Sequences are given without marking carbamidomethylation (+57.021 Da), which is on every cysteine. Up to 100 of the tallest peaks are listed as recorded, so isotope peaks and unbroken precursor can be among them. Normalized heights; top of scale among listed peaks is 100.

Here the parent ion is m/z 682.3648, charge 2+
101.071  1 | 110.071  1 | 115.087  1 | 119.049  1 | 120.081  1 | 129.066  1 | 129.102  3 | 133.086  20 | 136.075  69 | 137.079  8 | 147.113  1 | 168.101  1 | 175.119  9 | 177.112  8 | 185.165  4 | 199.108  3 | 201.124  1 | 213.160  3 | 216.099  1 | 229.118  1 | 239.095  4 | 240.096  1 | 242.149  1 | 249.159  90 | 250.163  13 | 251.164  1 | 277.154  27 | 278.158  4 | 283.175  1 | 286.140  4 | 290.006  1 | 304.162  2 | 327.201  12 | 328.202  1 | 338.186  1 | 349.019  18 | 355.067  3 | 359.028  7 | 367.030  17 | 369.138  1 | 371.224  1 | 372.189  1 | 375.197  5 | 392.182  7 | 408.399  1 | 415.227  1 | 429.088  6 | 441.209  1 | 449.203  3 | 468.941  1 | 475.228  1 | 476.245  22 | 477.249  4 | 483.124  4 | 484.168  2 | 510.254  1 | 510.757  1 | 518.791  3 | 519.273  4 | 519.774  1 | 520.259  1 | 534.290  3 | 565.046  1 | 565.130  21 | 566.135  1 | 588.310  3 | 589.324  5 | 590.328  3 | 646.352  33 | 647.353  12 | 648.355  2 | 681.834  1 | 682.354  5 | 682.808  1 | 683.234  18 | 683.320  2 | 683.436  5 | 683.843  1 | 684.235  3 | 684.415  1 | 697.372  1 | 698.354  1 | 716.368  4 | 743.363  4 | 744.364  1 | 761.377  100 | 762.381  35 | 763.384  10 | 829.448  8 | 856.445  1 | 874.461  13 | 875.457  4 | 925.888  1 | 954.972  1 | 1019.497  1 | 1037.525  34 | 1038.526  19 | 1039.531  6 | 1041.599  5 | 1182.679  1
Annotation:
mz,ion
136.08,imm. Y
137.08,imm. Y+i
175.12,y1
201.12,internal LD-CO
229.12,internal LD
249.16,internal YL-CO
250.16,internal YL-CO+i
251.16,internal YL-CO+2i
277.15,internal YL
278.16,internal YL+i
286.14,internal LDG
304.16,y2
372.19,y7-H2O²⁺
375.20,y3
392.18,internal YLD
449.20,internal YLDG
476.25,y4
477.25,y4+i
510.25,y9-H2O²⁺
510.76,y9-H2O²⁺+i
588.31,y10-H2O²⁺
589.32,y5
590.33,y5+i
646.35,y6
647.35,y6+i
648.36,y6+2i
743.36,y7-H2O
744.36,y7-H2O+i
761.38,y7
762.38,y7+i
763.38,y7+2i
856.45,y8-H2O
874.46,y8
875.46,y8+i
1037.53,y9
1038.53,y9+i
1039.53,y9+2i
Best match: (ac)-KRYLDGLTAER (fairly confident, 90%)
Elemental formula: C59H98N18O19 | Calculated monoisotopic mass: 1362.7256 Da | Intensity explained: 71% | Bonds covered: 9 of 10 | Neutral mass: 1362.715 Da | Order not fixed by the main ion series: K1-R2

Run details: Material from Homo sapiens was analysed. Fragmentation was carried out by HCD.